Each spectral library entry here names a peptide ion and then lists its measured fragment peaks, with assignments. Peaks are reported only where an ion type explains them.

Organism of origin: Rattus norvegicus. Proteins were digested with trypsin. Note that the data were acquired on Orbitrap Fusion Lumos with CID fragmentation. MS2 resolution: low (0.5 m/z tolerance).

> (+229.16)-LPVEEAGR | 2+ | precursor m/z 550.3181
175.18 3 <y1>
303.20 21 <y3>
315.21 21 <a1>
343.24 41 <b1>
432.23 15 <y4>
539.30 9 <b3>
541.40 23 <precursor-H2O++>
561.23 2 <y5>
660.42 2 <y6>
668.41 20 <b4>
669.29 2 <b4 iso1>
740.36 2 <y7-NH3>
757.35 100 <y7>
758.40 4 <y7 iso1>
769.43 5 <a5>
797.43 32 <b5>
868.46 7 <b6>
925.48 8 <b7>
Probability: 99%

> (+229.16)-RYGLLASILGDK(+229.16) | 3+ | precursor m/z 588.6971
359.26 4 <y1-NH3>
376.29 67 <y1>
452.51 10 <b6++>
473.34 100 <y2-H2O>
486.80 9 <b7-H2O++>
491.34 16 <y2>
495.82 33 <b7++>
543.37 26 <b8-H2O++>
548.34 76 <y3>
552.39 75 <b8++>
582.73 22 <precursor-H2O+++>
637.59 26 <b10++>
661.44 39 <y4>
662.30 7 <y4 iso1>
694.98 40 <b11++>
774.44 6 <y5>
832.67 6 <b5>
861.64 4 <y6>
990.63 7 <b7>
1103.69 6 <b8>
Probability: 99%

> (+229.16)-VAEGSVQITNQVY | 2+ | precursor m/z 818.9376
624.25 29 <y5>
737.37 24 <y6>
772.43 38 <b6>
865.39 19 <y7>
900.50 19 <b7>
1013.60 100 <b8>
1114.62 15 <b9>
1228.69 25 <b10>
1308.63 15 <y12>
Probability: 99%

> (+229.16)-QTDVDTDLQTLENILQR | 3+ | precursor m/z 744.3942
303.20 22 <y2>
416.28 24 <y3>
493.86 26 <y8++>
529.42 11 <y4>
559.31 16 <b8++>
643.36 25 <y5>
644.31 12 <y5 iso1>
674.33 19 <b10++>
730.51 20 <b11++>
772.45 39 <y6>
773.45 16 <y6 iso1>
795.14 18 <b12++>
852.18 13 <b13++>
885.55 15 <y7>
899.69 16 <b14-H2O++>
908.46 100 <b14++>
965.31 78 <b15++>
986.59 60 <y8>
987.59 28 <y8 iso1>
1245.65 13 <b9>
Probability: 99%